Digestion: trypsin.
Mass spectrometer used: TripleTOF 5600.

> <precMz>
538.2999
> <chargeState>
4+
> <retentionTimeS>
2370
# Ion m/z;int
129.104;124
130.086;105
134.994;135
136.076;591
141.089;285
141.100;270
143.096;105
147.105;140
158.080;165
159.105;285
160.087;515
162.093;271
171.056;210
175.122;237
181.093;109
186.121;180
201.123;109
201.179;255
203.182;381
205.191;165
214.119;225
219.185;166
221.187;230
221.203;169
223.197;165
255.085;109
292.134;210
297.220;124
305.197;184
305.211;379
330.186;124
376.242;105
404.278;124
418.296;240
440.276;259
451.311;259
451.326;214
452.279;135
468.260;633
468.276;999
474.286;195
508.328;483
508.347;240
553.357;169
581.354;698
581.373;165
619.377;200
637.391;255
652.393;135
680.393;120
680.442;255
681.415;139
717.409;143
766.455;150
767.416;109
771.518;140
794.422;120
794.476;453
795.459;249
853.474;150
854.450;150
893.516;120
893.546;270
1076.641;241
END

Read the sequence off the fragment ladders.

Taking the precursor at m/z 538.2999 with its charge of 4+, we get a neutral mass of 2149.170 Da.

y-ion ladder, read starting at the C-terminus, from H2O plus a proton (19.018):
y1 451.311: +432.293 = K(+304.21)
y2 508.347: +57.036 = G
y3 637.391: +129.044 = E
y5 853.474: +216.083 = perhaps D + T, or E + S (order unknown)
From the last y ion to the intact peptide (MH+): 1296.70 = an unassigned stretch

b series, read from the N-terminus, beginning at a proton (1.007):
b1 468.276: +467.269 = Y with the terminal +304.21
b2 581.354: +113.078 = L/I
b3 680.442: +99.088 = V
b4 794.476: +114.034 = N
b5 893.546: +99.070 = V

Between the cleavages of b 893.546 and y 853.474, by the precursor mass: 404.17 = an unassigned stretch

Reading, N- to C-terminus: [+304.2054]-YLVNV{404.17}{216.083}EGK[+304.2054] (unresolved stretches are given as masses). Any L could be I.

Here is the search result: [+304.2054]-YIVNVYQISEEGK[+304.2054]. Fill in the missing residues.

404.17 Da is YQI, whose residues add up to 404.206.
216.083 Da is SE, whose residues add up to 216.075.
Peptide mass: 2149.188 Da (calculated).

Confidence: 0.99
What each peak is: 468.28 b_1, 581.35 b_2, 136.08 immonium Y, 794.48 b_4, 893.55 b_5, 451.31 y_1, 440.28 a_1, 637.39 y_3, 680.44 b_3, 508.35 y_2, 619.38 y_3-H2O, 553.36 a_2, 853.47 y_5, 717.41 precursor+++